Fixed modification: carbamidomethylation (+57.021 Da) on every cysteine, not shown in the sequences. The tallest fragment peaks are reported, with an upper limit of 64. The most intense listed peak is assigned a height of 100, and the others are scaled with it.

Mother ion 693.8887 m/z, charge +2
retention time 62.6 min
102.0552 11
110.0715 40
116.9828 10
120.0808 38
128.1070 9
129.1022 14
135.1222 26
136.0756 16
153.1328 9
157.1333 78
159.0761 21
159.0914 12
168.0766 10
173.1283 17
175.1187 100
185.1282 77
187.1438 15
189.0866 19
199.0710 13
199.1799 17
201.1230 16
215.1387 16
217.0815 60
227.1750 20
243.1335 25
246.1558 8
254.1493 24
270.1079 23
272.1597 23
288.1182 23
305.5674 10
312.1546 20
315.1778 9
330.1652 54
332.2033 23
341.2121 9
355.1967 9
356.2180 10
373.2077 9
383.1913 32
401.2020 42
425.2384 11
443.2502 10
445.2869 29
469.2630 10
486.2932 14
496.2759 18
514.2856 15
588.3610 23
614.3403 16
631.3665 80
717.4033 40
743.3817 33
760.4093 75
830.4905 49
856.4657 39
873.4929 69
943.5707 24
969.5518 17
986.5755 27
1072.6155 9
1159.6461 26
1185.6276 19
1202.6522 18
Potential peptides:
- LASELLEWIRR(+0.98) (0.55)
- LASELLEWIR(+0.98)R (0.35)
Positional isomers that this scan does not fully resolve.
Peaks accounted for, taking the likeliest candidate: 102.0552 -> immonium E, 157.1333 -> a2+, 159.0761 -> y1-NH3+, 159.0914 -> immonium W, 185.1282 -> b2+, 189.0866 -> int SE-CO, 199.0710 -> int SE-H2O, 199.1799 -> int LL-CO, 215.1387 -> int EL-CO, 217.0815 -> int SE, 227.1750 -> int LL, 243.1335 -> int EL, 254.1493 -> b3-H2O+, 270.1079 -> int ASE-H2O, 272.1597 -> b3+, 288.1182 -> int ASE, 312.1546 -> int SEL-H2O, 315.1778 -> y2-NH3+, 330.1652 -> int SEL, 332.2033 -> y2+, 356.2180 -> int ELL, 373.2077 -> a4+, 383.1913 -> b4-H2O+, 401.2020 -> b4+, 443.2502 -> int SELL, 445.2869 -> y3+, 486.2932 -> a5+, 496.2759 -> b5-H2O+, 514.2856 -> b5+, 614.3403 -> y4-NH3+, 631.3665 -> y4+, 743.3817 -> y5-NH3+, 760.4093 -> y5+, 856.4657 -> y6-NH3+, 873.4929 -> y6+, 969.5518 -> y7-NH3+, 986.5755 -> y7+, 1185.6276 -> y9-NH3+, 1202.6522 -> y9+

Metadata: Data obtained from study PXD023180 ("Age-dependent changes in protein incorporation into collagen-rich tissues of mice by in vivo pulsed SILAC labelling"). The sample was obtained from Mus musculus. Recorded for this sample: treatment: pulsed SILAC heavy lysine diet. Enzyme used for proteolysis: trypsin. Peptides were fragmented with HCD.